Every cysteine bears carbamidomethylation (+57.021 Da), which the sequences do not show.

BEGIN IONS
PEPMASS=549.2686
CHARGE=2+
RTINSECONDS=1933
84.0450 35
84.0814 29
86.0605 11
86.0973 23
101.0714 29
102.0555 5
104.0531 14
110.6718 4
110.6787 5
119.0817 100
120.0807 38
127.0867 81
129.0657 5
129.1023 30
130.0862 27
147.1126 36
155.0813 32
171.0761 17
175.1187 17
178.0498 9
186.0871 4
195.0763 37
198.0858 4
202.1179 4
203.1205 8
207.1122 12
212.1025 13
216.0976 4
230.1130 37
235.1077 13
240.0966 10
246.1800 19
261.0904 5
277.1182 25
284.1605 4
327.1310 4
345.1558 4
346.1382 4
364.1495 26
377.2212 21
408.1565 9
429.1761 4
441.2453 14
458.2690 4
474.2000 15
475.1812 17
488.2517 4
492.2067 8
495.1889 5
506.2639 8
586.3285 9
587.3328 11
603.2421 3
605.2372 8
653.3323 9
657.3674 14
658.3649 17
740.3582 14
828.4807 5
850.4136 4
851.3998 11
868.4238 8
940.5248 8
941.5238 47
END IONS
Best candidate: TQQSFEMVK
How sure: secure
Close rivals: none in contention
Formula: C47H76N12O16S; Calculated monoisotopic mass: 1096.5223 Da; Organism: Homo sapiens; Order not fixed by the main ion series: T1-Q2
Peaks accounted for: 120.0807 [Imm-F] | 230.1130 [b2] | 147.1126 [y1] | 84.0450 [Imm-E-H2O] | 129.1023 [y1-H2O] | 101.0714 [Imm-Q] | 84.0814 [Imm-K-NH3] | 130.0862 [y1-NH3] | 364.1495 [int. SFE] | 377.2212 [y3] | 246.1800 [y2] | 740.3582 [y6] | 104.0531 [Imm-M] | 212.1025 [b2-H2O] | 851.3998 [y7-NH3] | 653.3323 [y5] | 408.1565 [int. FEM] | 506.2639 [y4] | 492.2067 [int. QSFE] | 868.4238 [y7] | 495.1889 [int. SFEM] | 102.0555 [Imm-E] | 346.1382 [int. SFE-H2O] | 488.2517 [y4-H2O] | 202.1179 [a2] | 850.4136 [y7-H2O]

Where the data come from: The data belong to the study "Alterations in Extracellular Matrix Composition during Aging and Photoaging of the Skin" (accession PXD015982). Derived from Homo sapiens. Cryo-milled skin was extracted step-wise into a cellular fraction (NaCl/CHAPS), a soluble ECM fraction (chaotrope) and an insoluble ECM fraction (CNBr digest). Each fraction was digested by FASP with trypsin and analysed by nanoLC C18 120-min gradient on an LTQ Orbitrap Velos with top-20 CID. The sample: material: skin, hip. Enzyme used for proteolysis: trypsin. Measured on LTQ Orbitrap Velos.